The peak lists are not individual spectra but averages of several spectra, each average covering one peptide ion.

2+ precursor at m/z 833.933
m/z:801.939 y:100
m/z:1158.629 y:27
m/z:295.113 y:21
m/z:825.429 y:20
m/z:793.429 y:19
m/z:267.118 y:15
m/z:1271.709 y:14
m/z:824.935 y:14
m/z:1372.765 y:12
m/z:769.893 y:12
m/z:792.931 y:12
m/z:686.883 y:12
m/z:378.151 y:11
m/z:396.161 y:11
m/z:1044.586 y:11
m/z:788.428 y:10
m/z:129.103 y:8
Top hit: M[+15.9949]FTINAEVRKEQGK
Est. probability: 90%
PTMs: oxidation on M1; Formula: C71H119N21O23S; Source protein: Large ribosomal subunit protein bL25 (rplY, P68919); Order not fixed by the main ion series: M1-F2, A6-K14
Fragment annotation:
129.103  y1-H2O
267.118  a2
295.113  b2
378.151  b3-H2O
396.161  b3
686.883  y12++
801.939  prec-CH4SO++
824.935  prec-H2O++
825.429  prec-NH3++
1044.586  y9
1158.629  y10
1271.709  y11
1372.765  y12

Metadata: The sample under study is from Escherichia coli. Fragmentation = HCD.